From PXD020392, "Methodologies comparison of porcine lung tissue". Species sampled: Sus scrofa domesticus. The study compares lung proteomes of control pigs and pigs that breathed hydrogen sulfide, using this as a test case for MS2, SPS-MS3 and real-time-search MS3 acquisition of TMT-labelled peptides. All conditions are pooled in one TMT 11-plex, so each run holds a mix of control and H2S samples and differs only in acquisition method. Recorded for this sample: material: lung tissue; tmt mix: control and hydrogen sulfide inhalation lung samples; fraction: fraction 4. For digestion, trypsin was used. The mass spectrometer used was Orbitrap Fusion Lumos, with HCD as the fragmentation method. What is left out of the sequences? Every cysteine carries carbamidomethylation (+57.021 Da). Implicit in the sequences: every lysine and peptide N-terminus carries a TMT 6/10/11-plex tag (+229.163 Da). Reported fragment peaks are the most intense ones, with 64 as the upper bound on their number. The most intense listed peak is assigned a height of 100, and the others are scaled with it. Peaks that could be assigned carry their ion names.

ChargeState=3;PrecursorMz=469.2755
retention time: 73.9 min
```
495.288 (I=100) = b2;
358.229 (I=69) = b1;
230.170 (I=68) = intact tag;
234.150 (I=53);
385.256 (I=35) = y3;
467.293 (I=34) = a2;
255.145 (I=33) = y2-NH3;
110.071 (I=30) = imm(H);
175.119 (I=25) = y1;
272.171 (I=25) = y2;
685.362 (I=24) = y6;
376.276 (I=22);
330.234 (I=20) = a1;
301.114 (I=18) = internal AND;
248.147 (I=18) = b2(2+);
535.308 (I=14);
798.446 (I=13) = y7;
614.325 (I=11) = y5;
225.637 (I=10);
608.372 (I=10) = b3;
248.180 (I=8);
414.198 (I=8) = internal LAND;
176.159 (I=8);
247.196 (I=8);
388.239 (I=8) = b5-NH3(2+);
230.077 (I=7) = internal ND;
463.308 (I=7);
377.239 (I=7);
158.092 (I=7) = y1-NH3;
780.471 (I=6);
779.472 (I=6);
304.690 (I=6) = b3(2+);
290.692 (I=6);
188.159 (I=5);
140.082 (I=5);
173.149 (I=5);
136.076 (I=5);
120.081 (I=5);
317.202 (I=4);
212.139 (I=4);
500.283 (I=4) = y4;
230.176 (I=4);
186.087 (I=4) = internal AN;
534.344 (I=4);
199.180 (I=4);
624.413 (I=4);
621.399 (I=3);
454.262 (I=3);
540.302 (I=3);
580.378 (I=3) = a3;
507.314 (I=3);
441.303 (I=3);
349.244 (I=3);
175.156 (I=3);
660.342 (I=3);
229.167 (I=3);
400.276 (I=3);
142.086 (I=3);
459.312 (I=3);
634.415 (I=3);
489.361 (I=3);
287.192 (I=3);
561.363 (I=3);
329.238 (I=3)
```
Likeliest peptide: QHLLANDIPR (99%)
Mods: only the fixed ones
Share of listed intensity explained: 69%
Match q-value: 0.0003
Neutral mass: 1404.805 Da
Residues whose order the peaks leave open: none